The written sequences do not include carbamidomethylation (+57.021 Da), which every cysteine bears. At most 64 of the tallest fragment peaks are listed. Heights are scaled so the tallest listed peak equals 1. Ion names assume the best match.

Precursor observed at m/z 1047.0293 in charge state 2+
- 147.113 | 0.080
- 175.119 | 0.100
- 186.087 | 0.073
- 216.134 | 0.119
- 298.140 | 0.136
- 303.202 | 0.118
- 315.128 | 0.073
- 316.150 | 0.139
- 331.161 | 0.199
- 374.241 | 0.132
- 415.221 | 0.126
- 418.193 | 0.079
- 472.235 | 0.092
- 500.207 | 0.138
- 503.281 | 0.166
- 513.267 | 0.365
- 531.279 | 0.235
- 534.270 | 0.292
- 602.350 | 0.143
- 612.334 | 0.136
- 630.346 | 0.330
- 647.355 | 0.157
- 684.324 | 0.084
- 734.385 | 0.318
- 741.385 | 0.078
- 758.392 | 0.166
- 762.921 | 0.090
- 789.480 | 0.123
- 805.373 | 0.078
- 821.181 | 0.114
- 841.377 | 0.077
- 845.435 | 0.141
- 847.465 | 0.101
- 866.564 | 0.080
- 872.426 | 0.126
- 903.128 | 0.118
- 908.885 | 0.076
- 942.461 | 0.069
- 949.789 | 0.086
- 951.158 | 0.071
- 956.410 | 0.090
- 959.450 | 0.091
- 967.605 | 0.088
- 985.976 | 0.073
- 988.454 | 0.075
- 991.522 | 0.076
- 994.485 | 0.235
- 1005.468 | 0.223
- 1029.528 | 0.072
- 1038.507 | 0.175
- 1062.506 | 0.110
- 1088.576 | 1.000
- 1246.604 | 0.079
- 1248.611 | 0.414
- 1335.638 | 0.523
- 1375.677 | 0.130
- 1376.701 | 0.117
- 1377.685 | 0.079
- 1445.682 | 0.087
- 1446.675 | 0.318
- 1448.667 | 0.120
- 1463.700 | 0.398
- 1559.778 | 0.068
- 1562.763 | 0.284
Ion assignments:
ion	m/z
y1	147.113
b2	216.134
internal DSL-H2O	298.140
y3	303.202
internal DSL	316.150
b3	331.161
y4	374.241
internal DSLV	415.221
b4	418.193
a5	503.281
b5-H2O	513.267
b5	531.279
y5	534.270
a6	602.350
b6-H2O	612.334
b6	630.346
y6	647.355
y7	734.385
b8	845.435
y8	847.465
y10	991.522
b9	1005.468
p-NH3++	1038.507
y11	1088.576
y12	1248.611
y13	1335.638
y14-H2O	1445.682
b14	1446.675
y14	1463.700
b15	1559.778
y15	1562.763
Possible identities:
* SKDSLVQSCPGSLSLCAGVK (very high)
Chemical formula: C86H149N25O31S2; Monoisotopic mass: 2092.0293 Da; Precursor mass error: +7.1 ppm; Share of listed intensity explained: 68%; Bonds covered: 16 of 19; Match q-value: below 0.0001; Order not fixed by the main ion series: S1-K2, G11-S12, G18-V19

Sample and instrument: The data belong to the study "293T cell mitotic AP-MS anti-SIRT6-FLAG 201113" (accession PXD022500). The analysed material came from Homo sapiens. Recorded for this sample: strain: HEK293T; material: cells; treatment: paclitaxel (mitotic arrest); time: mitosis; medium: DMEM with 10% fetal bovine serum; extract: anti-FLAG immunoprecipitation, in-gel digest. Proteins were cut into peptides with trypsin. The spectra come from Q Exactive HF, and fragmentation was by HCD.